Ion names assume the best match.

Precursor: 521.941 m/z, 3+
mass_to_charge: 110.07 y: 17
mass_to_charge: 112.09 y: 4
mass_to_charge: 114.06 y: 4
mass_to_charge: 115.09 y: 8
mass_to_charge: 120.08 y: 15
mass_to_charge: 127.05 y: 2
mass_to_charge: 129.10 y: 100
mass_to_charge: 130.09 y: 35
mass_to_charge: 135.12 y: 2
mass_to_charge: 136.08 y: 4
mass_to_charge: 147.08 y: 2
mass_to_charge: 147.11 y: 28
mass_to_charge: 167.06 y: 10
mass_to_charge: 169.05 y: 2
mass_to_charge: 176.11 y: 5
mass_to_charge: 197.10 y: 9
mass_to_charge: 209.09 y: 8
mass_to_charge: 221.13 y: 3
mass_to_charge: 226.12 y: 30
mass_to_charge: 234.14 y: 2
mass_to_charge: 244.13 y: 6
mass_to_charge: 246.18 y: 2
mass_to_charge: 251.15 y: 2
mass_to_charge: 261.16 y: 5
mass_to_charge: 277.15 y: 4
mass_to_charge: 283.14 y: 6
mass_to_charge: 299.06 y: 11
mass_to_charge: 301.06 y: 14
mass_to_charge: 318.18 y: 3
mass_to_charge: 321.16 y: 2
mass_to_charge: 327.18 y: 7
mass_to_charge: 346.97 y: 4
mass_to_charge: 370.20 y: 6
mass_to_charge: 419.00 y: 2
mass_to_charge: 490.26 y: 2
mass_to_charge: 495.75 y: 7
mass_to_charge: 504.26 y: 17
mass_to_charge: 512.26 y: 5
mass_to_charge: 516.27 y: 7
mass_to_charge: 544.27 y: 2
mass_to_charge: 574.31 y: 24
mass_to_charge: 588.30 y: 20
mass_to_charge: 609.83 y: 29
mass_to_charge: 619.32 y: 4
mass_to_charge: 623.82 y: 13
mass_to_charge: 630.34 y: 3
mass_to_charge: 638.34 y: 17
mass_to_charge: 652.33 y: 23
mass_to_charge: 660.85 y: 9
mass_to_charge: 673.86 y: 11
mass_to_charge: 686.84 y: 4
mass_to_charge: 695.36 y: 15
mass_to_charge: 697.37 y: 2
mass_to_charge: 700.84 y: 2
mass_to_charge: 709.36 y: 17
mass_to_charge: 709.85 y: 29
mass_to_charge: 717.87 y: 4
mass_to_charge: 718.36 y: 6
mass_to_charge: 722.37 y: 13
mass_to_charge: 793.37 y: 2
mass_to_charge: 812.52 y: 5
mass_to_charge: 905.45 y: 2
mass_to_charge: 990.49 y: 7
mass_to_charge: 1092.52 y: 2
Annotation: 147.11: y1; 261.16: y2; 318.18: y3; 619.32: y14^2; 697.37: y15^2; 114.06: b1; 327.18: b3; 512.26: b6; 370.20: b8^2; 504.26: b11^2; 588.30: b13^2; 623.82: b14^2; 652.33: b15^2; 709.36: b16^2; 129.10: y1-H2O; 130.09: y1-NH3; 244.13: y2-NH3; 722.37: b8-NH3; 990.49: b11-NH3; 495.75: b11-NH3^2; 544.27: b12-NH3^2; 700.84: b16-NH3^2; 516.27: parent-NH3^3; 226.12: internal GPA; 112.09: immonium R-NH3
First choice: [Acetyl]-AGRGGAARPNGPAAGNK (0.99)
PTMs: acetylation on the N-terminus | Chemical formula: C63H106N26O21 | Calculated mass: 1562.8026 Da | Bonds covered: 10 of 16 | Measured neutral mass: 1562.801 Da

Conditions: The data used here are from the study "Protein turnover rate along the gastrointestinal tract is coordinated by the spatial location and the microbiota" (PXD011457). This sample is of Mus musculus origin. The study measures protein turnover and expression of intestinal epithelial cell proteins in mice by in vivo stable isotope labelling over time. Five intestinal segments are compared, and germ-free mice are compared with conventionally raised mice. Sample conditions: fraction: SAX fraction pH 11. Proteolysis: trypsin. Precursor fragmentation: HCD.